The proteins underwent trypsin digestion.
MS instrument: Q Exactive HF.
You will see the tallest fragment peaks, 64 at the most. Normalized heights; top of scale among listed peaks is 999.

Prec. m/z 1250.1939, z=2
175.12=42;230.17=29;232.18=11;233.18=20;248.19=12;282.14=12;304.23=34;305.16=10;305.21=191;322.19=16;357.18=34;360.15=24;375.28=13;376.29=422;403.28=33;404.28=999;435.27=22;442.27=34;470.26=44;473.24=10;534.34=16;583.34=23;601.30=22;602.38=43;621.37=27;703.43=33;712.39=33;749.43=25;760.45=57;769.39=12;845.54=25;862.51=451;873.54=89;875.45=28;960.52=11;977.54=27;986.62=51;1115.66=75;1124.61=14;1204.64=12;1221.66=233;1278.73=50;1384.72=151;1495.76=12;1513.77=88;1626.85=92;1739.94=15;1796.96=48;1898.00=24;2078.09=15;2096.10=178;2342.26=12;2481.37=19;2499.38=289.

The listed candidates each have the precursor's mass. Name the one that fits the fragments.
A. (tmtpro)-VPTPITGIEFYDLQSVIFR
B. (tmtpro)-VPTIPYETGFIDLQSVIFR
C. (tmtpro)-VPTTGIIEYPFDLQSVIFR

Which one? C, (tmtpro)-VPTTGIIEYPFDLQSVIFR. b and y ions matched in the spectrum: 12 for A, 12 for B and 25 for C.

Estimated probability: 0.99
Explained peaks:
y1	175.12
y2	322.19
y3	435.27
y4	534.34
y5	621.37
y6	749.43
y7	862.51
y8	977.54
y9	1124.61
y10	1221.66
y11	1384.72
y12	1513.77
y13	1626.85
y14	1739.94
y15	1796.96
y16	1898.00
y18	2096.10
b1	404.28
b3	602.38
b4	703.43
b5	760.45
b6	873.54
b7	986.62
b8	1115.66
b9	1278.73
y2-NH3	305.16
y8-NH3	960.52
y10-NH3	1204.64
y12-H2O	1495.76
y18-H2O	2078.09
a1	376.29
a6	845.54
p	2499.38
int DLQ	357.18
int PFD	360.15
int PTTGI	470.26
int PFDL	473.24
int PTTGII	583.34
int PFDLQ	601.30
whole tag	305.21